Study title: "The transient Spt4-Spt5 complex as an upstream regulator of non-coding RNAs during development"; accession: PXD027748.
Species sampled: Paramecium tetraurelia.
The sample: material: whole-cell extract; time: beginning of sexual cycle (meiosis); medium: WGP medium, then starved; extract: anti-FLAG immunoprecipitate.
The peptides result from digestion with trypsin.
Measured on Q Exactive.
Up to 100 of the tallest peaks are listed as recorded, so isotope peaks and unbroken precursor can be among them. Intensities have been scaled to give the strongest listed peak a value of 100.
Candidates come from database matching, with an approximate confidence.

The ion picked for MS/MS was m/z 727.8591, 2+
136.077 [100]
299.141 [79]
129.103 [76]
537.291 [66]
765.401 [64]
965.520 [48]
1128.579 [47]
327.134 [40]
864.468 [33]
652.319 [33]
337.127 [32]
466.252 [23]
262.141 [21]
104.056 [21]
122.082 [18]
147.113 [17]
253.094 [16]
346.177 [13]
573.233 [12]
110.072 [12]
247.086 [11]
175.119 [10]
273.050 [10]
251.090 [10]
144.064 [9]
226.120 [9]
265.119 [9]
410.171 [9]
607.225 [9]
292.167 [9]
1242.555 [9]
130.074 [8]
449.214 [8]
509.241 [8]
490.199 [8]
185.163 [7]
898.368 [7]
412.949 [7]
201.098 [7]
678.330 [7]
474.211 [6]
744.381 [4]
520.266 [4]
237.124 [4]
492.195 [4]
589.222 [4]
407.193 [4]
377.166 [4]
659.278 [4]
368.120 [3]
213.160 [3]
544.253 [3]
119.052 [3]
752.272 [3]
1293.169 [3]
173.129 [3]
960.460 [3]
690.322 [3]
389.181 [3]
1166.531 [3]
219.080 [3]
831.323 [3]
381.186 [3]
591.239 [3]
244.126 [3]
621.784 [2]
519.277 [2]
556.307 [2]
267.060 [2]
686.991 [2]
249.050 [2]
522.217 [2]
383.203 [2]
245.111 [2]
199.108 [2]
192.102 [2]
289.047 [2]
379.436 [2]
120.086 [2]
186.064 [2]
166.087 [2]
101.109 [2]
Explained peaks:
  110.072 Imm-H
  136.077 Imm-Y
  175.119 y1
  213.160 int(VI)
  226.120 int(APG)
  237.124 int(YT-CO)
  265.119 int(YT)
  299.141 a2
  327.134 b2
  383.203 y7^2
  466.252 y4
  490.199 b3
  520.266 y5-NH3
  537.291 y5
  573.233 b4-H2O
  591.239 b4
  652.319 y6
  690.322 b5
  765.401 y7
  864.468 y8
  965.520 y9
  1128.579 y10
Best hit: YYYTVIDAPGHR
Assignment confidence: 99%
Elemental formula: C68H95N17O19 | Error: +3.2 ppm | Intensity explained: 58%